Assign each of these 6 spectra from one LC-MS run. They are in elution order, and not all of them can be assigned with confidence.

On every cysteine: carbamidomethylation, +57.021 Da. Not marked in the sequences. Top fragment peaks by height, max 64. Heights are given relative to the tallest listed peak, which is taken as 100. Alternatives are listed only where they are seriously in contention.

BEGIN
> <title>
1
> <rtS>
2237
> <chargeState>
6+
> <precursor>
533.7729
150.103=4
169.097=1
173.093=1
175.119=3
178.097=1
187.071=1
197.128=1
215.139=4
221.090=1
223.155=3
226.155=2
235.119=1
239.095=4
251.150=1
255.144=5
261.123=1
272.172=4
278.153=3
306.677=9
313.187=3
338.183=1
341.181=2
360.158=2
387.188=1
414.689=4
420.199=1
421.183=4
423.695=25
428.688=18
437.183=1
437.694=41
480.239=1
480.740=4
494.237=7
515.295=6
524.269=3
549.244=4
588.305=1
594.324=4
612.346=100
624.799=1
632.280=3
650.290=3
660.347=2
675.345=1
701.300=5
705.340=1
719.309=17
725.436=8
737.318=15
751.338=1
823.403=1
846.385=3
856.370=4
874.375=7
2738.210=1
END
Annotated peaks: nothing assigned
Match: unassigned

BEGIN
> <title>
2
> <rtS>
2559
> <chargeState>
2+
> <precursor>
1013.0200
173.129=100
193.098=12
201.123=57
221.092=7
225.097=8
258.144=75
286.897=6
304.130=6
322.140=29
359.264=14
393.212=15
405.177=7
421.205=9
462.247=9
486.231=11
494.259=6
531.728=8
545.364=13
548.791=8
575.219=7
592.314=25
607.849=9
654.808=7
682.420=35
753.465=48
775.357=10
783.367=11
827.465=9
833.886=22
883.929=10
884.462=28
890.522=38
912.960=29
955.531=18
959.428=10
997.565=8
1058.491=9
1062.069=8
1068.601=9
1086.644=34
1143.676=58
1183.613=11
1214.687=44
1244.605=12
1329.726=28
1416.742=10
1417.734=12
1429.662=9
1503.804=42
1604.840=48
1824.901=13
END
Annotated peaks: nothing assigned
Match: no peptide assigned

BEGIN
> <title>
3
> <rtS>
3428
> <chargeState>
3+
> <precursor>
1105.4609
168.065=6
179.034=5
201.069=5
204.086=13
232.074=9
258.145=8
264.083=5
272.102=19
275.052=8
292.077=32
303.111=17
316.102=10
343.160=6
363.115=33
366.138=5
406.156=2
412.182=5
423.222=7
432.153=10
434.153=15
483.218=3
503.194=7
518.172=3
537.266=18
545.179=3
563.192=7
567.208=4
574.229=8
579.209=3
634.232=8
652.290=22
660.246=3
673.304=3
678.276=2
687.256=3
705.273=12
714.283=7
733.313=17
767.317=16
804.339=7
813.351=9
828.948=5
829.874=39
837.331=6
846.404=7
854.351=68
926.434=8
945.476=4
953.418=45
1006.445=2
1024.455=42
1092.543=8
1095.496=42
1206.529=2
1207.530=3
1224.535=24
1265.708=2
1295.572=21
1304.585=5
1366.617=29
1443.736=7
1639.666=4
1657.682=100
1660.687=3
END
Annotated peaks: nothing assigned
Match: no reliable match

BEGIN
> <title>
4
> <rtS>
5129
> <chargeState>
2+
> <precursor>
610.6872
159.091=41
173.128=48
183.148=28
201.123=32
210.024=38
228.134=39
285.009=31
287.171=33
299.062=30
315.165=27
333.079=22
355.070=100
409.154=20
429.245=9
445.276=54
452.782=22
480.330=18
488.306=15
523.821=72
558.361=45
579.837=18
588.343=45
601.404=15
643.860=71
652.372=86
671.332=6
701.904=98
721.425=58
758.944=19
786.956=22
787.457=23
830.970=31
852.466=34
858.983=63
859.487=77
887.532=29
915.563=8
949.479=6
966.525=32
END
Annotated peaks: nothing assigned
Match: not identified

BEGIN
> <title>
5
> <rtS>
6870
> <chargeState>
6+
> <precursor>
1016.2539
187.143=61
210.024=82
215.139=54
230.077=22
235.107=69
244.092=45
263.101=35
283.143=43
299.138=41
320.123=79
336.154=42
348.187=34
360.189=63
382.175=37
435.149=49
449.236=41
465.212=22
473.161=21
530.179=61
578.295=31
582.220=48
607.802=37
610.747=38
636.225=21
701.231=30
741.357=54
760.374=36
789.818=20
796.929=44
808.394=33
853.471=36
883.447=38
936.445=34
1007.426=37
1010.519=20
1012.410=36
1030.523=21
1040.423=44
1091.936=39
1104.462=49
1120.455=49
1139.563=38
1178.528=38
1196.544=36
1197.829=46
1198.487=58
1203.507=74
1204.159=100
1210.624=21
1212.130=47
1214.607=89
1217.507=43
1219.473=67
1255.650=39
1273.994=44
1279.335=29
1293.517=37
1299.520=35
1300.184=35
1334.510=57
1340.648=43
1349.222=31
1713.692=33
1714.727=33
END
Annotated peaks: nothing assigned
Match: unknown

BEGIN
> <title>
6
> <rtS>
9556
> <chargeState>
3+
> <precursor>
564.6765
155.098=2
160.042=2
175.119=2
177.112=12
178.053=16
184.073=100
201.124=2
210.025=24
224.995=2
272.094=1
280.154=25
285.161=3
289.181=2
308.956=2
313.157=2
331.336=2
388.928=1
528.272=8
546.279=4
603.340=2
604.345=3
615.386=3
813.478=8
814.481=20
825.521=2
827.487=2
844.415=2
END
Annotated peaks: nothing assigned
Match: unidentified

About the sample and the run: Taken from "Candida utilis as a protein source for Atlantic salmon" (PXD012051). Species: Salmo salar. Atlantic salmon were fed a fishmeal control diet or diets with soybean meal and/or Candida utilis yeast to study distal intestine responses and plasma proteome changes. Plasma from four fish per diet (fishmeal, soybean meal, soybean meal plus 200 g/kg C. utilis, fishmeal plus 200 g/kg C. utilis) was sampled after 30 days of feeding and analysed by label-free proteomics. Experimental condition: material: blood plasma. Enzyme used for proteolysis: trypsin. MS used: Q Exactive.